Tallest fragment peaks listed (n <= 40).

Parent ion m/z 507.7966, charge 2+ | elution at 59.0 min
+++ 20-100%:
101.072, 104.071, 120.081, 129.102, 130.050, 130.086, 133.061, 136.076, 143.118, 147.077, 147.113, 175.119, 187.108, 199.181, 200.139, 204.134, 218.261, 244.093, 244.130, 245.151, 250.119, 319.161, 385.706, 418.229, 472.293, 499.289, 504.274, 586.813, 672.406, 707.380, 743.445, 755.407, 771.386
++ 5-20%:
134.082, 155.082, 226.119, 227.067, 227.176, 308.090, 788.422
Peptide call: LIQEIVD(cam)K
Assignment confidence: favoured
Measured neutral mass: 1013.579 Da
Marked peaks: a2+ = 199.18 | y1-H2O+ = 129.10 | y2+ = 319.16 | y3+ = 418.23 | y6-H2O++ = 385.71 | y1+ = 147.11 | y1-NH3+ = 130.09 | imm(Q) = 101.07 | y6-NH3+ = 771.39 | b2+ = 227.18 | y6+ = 788.42

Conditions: Material from Homo sapiens was analysed. Sample conditions: material: CD4+ T helper cells (TH0 culture); treatment: UV crosslinking; extract: oligo-dT RNA interactome capture eluate, RNase treated. Enzyme: trypsin. Setup: Q Exactive HF, HCD.